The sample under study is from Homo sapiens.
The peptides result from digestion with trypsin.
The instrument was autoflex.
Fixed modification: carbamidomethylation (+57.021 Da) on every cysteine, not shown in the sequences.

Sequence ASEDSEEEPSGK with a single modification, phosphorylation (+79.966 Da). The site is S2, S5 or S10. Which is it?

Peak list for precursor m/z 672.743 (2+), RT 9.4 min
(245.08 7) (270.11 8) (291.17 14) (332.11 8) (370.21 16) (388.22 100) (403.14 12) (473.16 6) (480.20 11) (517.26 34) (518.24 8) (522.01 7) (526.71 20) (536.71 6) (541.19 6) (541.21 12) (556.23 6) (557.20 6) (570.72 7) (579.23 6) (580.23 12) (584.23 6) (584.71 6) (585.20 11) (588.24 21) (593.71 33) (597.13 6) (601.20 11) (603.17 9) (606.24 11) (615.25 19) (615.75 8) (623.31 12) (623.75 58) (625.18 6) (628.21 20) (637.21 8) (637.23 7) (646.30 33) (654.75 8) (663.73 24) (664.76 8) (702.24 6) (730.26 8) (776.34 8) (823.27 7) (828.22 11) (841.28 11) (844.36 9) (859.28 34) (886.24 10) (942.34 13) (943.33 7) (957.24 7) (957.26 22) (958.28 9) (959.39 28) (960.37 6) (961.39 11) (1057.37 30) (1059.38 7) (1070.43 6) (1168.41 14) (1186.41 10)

The evidence from y(10)++ at 593.71, y(8)+ at 942.34 and y(9)+ at 1057.37 fits S5 and not S2. Ion evidence (y(4)+ at 388.22, y(5)+ at 517.26 and y(6)+ at 646.30) fits S5, not S10. So it is S5: ASEDS(ph)EEEPSGK.

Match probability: 99%
Fragment ions:
internal ED: 245.08
b(3)-H2O+: 270.11
y(3)+: 291.17
internal SED: 332.11
y(4)-H2O+: 370.21
y(4)+: 388.22
b(4)+: 403.14
y(9)-H3PO4++: 480.20
y(5)+: 517.26
y(10)-H2O++: 584.71
y(10)-NH3++: 585.20
y(11)-H3PO4++: 588.24
y(10)++: 593.71
b(6)-H3PO4+: 601.20
precursor-H3PO4++: 623.75
y(11)-H2O++: 628.21
y(11)++: 637.23
y(6)+: 646.30
precursor-H2O++: 663.73
b(7)-H3PO4+: 730.26
b(7)+: 828.22
y(8)-H3PO4+: 844.36
b(8)-H3PO4+: 859.28
y(8)+: 942.34
b(8)+: 957.26
y(9)-H3PO4+: 959.39
y(9)+: 1057.37
y(10)-H2O+: 1168.41
y(10)+: 1186.41